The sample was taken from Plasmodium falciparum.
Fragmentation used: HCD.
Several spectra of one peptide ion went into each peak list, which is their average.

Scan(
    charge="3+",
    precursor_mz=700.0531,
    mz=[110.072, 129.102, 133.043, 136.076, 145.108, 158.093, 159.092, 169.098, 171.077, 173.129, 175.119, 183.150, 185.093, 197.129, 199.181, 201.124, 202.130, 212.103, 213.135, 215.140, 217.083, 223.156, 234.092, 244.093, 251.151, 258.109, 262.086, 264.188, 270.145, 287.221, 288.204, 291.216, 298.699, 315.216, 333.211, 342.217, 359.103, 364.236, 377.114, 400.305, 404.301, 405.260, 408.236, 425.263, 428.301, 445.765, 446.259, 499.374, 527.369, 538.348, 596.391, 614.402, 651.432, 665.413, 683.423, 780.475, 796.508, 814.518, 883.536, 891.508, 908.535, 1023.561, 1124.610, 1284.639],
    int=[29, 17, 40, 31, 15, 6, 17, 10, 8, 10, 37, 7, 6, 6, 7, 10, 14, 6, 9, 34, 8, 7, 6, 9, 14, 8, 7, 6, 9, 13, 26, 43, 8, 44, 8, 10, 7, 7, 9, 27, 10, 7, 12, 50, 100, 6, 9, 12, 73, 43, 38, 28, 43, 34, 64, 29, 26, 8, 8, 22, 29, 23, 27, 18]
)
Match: (+144.10)-GLLVSSIC(+57.02)TDQELLHLR (0.99)
Mods: an iTRAQ 4-plex tag on the N-terminus and carbamidomethylation on C8; Chemical formula: C88[13C]3H156N25[15N]O28S; Calculated mass: 2097.1374 Da; Explained intensity: 78%; Order taken from the database: S6-I7
Annotation:
110.072: H immonium
133.043: C(cam) immonium
145.108: cleaved tag
158.093: y1-NH3
173.129: int. SI-CO
175.119: y1
201.124: int. SI
202.130: b1
213.135: y3 2+
217.083: int. TD
223.156: int. LH-CO
234.092: int. C(+57.02)T-CO
244.093: int. DQ
251.151: int. LH
258.109: int. QE
262.086: int. C(+57.02)T
287.221: a2
288.204: y2
315.216: b2
359.103: int. C(+57.02)TD-H2O
364.236: int. LLH
377.114: int. C(+57.02)TD
400.305: a3
408.236: y3-NH3
425.263: y3
428.301: b3
445.765: y7-H2O 2+
446.259: y7-NH3 2+
499.374: a4
527.369: b4
538.348: y4
596.391: b5-H2O
614.402: b5
651.432: y5
683.423: b6-H2O
780.475: y6
796.508: b7-H2O
814.518: b7
891.508: y7-NH3
908.535: y7
1023.561: y8
1124.610: y9
1284.639: y10